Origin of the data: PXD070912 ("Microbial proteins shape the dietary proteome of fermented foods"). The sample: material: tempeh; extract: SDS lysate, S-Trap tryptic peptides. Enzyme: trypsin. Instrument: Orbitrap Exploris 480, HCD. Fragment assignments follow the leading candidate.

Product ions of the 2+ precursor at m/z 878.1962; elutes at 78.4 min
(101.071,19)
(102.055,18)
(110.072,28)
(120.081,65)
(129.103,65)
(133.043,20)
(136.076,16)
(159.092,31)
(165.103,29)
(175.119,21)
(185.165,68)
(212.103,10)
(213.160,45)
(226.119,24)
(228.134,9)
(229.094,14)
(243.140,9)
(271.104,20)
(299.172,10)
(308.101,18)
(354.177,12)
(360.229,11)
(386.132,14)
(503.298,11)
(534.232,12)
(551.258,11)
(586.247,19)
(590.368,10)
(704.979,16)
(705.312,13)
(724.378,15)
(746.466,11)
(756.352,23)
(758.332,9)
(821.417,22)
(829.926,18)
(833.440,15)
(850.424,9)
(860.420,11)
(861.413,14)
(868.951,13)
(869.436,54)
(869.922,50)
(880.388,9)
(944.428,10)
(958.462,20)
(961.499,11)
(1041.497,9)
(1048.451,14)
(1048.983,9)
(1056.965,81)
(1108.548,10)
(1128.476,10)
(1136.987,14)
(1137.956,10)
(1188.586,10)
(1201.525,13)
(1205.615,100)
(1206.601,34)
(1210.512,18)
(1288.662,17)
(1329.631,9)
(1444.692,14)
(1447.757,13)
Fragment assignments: nothing assigned
Proposed peptide: unknown
Neutral mass: 1754.378 Da